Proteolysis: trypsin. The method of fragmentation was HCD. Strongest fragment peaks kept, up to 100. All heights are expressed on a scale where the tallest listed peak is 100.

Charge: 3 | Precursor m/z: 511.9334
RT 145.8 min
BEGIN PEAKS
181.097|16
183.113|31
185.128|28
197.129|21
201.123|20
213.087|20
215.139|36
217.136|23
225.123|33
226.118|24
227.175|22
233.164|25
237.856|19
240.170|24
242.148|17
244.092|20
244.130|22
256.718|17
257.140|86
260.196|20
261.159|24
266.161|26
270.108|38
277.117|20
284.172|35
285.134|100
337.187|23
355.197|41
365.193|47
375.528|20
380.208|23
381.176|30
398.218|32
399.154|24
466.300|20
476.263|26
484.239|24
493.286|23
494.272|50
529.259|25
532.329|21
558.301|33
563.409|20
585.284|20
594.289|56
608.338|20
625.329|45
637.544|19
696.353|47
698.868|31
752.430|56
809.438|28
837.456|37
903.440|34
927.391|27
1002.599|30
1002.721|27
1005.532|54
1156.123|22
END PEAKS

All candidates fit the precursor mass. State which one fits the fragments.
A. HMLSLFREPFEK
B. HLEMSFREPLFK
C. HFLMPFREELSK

C
b and y ions matched: 2 for A, 1 for B and 8 for C.

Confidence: 99%
Annotated peaks: a2 257.140, b2 285.134, b3-H2O 380.208, b3 398.218, y4 476.263, y8-H2O++ 494.272, b4 529.259, b9-H2O++ 585.284, b9++ 594.289, y10++ 625.329, y11++ 698.868, y8 1005.532